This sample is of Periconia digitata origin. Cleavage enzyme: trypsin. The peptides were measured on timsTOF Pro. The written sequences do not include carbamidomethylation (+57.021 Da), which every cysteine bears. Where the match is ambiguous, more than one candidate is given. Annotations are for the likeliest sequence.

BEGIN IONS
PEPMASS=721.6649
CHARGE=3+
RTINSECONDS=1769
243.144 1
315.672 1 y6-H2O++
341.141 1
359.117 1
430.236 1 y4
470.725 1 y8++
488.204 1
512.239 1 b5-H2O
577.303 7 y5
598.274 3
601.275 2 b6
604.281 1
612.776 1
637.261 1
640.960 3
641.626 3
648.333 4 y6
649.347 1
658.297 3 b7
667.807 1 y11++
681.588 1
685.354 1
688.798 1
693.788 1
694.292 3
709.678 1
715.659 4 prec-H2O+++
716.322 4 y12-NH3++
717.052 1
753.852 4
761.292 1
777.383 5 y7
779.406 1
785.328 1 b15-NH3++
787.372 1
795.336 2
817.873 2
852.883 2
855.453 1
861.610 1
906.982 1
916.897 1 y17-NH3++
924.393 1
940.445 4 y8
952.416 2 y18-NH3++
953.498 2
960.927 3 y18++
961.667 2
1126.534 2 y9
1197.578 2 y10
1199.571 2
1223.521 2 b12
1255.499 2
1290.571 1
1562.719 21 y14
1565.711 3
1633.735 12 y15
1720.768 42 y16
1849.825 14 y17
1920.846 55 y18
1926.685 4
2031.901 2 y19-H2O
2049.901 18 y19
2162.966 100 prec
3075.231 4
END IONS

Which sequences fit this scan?
1. LEAESAGGNHAWYEAFTGPR (confidence 99%)

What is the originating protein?
Major facilitator superfamily (MFS) profile domain-containing protein (PDIGIT_LOCUS10525, A0A9W4XMV5), residues 279 to 298.

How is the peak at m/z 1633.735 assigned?
m/z: 1633.735 | Ion: y15 | Description: the last 15 residues (AGGNHAWYEAFTGPR), charge 1+